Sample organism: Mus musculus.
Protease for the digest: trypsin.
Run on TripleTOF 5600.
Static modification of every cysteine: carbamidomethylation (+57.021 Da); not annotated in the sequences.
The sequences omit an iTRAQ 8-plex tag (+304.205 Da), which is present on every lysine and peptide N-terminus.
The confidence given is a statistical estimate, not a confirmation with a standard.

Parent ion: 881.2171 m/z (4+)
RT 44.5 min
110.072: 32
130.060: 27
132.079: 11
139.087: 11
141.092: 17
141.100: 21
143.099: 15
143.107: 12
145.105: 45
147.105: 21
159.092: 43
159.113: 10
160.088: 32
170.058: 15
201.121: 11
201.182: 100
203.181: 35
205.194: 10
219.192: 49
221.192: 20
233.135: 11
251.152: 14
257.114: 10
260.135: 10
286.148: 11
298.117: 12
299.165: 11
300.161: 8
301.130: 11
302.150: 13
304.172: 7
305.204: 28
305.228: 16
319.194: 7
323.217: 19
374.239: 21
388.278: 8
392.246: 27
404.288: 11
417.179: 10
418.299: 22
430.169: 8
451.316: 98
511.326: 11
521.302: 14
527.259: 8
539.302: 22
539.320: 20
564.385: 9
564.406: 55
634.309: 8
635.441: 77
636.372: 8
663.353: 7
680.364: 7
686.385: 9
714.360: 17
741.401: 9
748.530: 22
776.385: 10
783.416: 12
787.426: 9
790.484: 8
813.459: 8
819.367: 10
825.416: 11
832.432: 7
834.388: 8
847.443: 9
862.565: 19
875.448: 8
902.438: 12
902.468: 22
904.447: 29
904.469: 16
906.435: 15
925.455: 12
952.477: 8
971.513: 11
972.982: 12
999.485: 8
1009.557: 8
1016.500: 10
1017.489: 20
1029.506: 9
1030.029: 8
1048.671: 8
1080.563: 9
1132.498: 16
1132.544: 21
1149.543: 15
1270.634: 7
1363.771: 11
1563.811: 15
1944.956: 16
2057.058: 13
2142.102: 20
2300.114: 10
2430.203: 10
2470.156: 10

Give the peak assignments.
451.316: y1
635.441: y3
564.406: y2
159.092: imm W
110.072: imm H
904.447: b10++
392.246: b1
748.530: y4
902.468: b5
2142.102: b13-NH3
1017.489: b6
539.320: b2
862.565: y5
1944.956: b11
1132.498: b7
521.302: b2-H2O
925.455: b17+++
972.982: b11++
1363.771: y8
511.326: a2
825.416: b15+++
417.179: internal TWE
686.385: b3
787.426: b4
1029.506: b12++
813.459: internal KQDH
999.485: b6-H2O

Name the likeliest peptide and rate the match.
SFFTDDDKQDHLTWEWNLAIK
Chance of being right: 0.99

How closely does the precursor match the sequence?
Calculation gives m/z 881.2172, hence an error of -0.1 ppm.

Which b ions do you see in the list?
b1, b2, b3, b4, b5, b6, b7, b10, b11, b12, b15 and b17.

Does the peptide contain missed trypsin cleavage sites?
1, on the C-terminal side of K8.